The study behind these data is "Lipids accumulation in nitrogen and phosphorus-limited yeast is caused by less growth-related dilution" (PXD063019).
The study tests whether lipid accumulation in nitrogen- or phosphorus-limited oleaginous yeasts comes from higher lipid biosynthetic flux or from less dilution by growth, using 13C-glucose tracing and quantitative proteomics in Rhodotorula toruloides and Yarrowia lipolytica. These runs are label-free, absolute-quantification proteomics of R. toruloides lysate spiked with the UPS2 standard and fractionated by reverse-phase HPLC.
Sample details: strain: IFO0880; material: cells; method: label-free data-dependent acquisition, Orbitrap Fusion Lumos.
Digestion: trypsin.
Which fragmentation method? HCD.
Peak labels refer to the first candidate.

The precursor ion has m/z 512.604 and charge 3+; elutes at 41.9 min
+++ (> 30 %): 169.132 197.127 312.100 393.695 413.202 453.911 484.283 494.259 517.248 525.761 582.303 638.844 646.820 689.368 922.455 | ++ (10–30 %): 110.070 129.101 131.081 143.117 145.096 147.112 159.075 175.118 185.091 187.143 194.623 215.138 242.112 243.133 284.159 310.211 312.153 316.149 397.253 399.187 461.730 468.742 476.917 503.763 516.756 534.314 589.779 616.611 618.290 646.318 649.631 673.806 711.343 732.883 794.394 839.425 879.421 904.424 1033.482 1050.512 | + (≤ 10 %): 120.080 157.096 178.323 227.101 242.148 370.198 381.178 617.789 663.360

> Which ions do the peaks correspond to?
582.303 (y10++), 638.844 (y11++), 922.455 (y8), 689.368 (y12++), 197.127 (TL-H2O internal), 517.248 (y9-NH3++), 525.761 (y9++), 215.138 (TL internal), 732.883 (y13++), 516.756 (y9-H2O++), 461.730 (y8++), 187.143 (TL-CO internal), 242.112 (b3-H2O), 1050.512 (y9), 131.081 (a2), 129.101 (y1-H2O), 794.394 (y6), 147.112 (y1), 397.253 (y3), 110.070 (imm H), 534.314 (y4), 159.075 (b2), 1033.482 (y9-NH3), 663.360 (y5), 242.148 (IQ internal)

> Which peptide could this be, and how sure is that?
1. ASTLIQGAMEHHLK	0.99

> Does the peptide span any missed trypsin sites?
No.

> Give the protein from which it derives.
Uncharacterized protein (FGENESH: predicted gene_6.230, A0A0K3CFU9, Rhodotorula toruloides), residues 286 to 299.

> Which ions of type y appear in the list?
y1, y3, y4, y5, y6, y8, y9, y10, y11, y12 and y13.